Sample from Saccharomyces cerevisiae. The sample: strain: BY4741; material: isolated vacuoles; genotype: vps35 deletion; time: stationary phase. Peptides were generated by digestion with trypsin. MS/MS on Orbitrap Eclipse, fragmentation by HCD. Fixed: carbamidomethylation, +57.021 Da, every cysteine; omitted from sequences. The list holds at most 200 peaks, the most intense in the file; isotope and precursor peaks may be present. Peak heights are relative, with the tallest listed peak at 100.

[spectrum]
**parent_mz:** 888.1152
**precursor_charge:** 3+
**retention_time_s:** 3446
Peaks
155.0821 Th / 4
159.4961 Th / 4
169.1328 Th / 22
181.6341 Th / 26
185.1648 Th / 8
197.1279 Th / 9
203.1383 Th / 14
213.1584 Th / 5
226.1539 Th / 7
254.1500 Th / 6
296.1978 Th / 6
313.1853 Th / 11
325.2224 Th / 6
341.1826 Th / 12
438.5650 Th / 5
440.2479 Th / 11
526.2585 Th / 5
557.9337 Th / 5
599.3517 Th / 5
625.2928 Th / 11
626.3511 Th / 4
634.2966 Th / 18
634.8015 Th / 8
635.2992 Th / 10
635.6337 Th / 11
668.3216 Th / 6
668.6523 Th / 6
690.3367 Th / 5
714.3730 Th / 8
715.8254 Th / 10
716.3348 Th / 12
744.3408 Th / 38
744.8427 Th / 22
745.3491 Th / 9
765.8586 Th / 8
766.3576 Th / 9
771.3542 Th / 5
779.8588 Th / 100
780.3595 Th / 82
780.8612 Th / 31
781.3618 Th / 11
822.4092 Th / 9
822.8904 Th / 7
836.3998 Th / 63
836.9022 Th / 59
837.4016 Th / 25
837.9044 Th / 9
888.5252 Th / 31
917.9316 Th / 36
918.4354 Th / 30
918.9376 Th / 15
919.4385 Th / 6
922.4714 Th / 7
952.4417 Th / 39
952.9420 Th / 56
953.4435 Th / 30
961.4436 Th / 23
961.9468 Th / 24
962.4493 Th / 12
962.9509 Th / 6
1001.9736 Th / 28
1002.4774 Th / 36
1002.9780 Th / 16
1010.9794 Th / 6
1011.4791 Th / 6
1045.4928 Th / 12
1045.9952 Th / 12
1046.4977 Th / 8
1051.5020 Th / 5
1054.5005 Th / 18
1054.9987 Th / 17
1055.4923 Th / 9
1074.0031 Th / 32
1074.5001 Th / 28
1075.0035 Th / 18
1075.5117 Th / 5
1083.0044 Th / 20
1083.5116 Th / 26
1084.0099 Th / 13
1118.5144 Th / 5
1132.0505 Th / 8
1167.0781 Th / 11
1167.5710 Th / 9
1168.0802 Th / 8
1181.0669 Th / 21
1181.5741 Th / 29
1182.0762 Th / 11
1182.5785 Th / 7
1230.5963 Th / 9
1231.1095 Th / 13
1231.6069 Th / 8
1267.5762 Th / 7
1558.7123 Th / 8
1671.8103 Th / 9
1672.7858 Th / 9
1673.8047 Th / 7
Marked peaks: y(2) +IA at 203.1383 | b(5) at 599.3517 | b(6) +D at 714.3730 | b(8) +HA at 922.4714 | b(9) +E at 1051.5020 | b(9)++ at 526.2585 | b(11) +SE at 1267.5762 | b(11)++ at 634.2966 | b(12)++ +Y at 715.8254 | b(13)++ +G at 744.3408 | b(14) +A at 1558.7123 | b(14)++ at 779.8588 | b(15) +I at 1671.8103 | b(15)++ at 836.3998 | b(16)++ +Y at 917.9316 | b(17)++ +S at 961.4436 | b(18)++ +V at 1010.9794 | b(19)++ +S at 1054.5005 | b(20)++ +G at 1083.0044 | b(22)++ +PV at 1181.0669 | b(23)++ +V at 1230.5963 | b(11)-H2O++ at 625.2928 | b(14)-NH3++ at 771.3542 | b(17)-H2O++ at 952.4417 | b(17)-NH3++ at 952.9420 | b(18)-H2O++ at 1001.9736 | b(19)-H2O++ at 1045.4928 | b(20)-H2O++ at 1074.0031 | internal-GP at 155.0821 | internal-PV-CO at 169.1328 | internal-VI-CO at 185.1648 | internal-PV at 197.1279 | internal-VI at 213.1584 | internal-GPV at 254.1500 | internal-PVV at 296.1978 | internal-VSGP at 341.1826 | b(11)++ iso1 at 634.8015 | b(11)++ iso2 at 635.2992 | b(13)++ iso1 at 744.8427 | b(13)++ iso2 at 745.3491 | b(14)++ iso1 at 780.3595 | b(14)++ iso2 at 780.8612 | b(14)++ iso3 at 781.3618 | b(15)++ iso1 at 836.9022 | b(15)++ iso2 at 837.4016 | b(15)++ iso3 at 837.9044 | b(16)++ iso1 at 918.4354 | b(16)++ iso2 at 918.9376 | b(16)++ iso3 at 919.4385 | b(17)-NH3++ iso1 at 953.4435 | b(17)++ iso1 at 961.9468 | b(17)++ iso2 at 962.4493 | b(17)++ iso3 at 962.9509 | b(18)-H2O++ iso1 at 1002.4774 | b(18)-H2O++ iso2 at 1002.9780 | b(18)++ iso1 at 1011.4791 | b(19)-H2O++ iso1 at 1045.9952 | b(19)-H2O++ iso2 at 1046.4977 | b(19)++ iso1 at 1054.9987 | b(19)++ iso2 at 1055.4923 | b(20)-H2O++ iso1 at 1074.5001 | b(20)-H2O++ iso2 at 1075.0035 | b(20)-H2O++ iso3 at 1075.5117 | b(20)++ iso1 at 1083.5116 | b(20)++ iso2 at 1084.0099 | b(22)++ iso1 at 1181.5741 | b(22)++ iso2 at 1182.0762 | b(22)++ iso3 at 1182.5785
Candidate peptides:
1. RISLEDHAESEYGAIYSVSGPVVIA (prob. 99%)
Modified residues: none
Chemical formula: C118H184N30O40
Calculated monoisotopic mass: 2661.3286 Da
Backbone bonds with an ion: 16 of 24
Precursor neutral mass: 2661.324 Da
Termini: one end was not made by the enzyme
Order taken from the database: R1-E5, H7-A8, S10-E11, P21-V22, I24-A25